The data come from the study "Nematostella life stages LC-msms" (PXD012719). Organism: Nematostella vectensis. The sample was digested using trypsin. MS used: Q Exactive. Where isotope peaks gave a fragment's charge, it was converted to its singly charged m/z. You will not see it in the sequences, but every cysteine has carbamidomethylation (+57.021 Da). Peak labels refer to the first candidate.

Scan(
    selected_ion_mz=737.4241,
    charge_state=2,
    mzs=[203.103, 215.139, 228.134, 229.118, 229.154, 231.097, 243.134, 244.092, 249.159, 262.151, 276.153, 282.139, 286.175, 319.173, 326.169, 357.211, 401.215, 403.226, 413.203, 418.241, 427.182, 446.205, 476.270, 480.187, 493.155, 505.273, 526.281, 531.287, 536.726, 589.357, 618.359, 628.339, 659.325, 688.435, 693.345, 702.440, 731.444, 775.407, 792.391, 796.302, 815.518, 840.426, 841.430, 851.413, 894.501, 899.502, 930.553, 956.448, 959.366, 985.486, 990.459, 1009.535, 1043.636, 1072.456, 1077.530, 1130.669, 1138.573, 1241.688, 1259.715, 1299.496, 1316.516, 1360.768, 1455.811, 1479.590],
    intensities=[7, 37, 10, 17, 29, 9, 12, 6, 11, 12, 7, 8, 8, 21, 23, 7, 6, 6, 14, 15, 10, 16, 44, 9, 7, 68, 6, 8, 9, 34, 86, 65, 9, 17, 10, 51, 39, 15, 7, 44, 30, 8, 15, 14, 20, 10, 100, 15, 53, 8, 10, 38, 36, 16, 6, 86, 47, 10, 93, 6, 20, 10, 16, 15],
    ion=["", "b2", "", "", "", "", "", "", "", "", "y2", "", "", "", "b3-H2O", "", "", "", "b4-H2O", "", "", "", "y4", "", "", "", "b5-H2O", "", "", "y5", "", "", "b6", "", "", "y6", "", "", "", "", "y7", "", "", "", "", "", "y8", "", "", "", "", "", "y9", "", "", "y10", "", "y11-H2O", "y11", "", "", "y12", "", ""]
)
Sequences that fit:
* LTESLDILLSLEK: confident
Modifications: none | Formula: C66H116N14O23 | Monoisotopic mass: 1472.8338 Da | Precursor error: -0.1 ppm | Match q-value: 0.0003 | Neutral mass: 1472.834 Da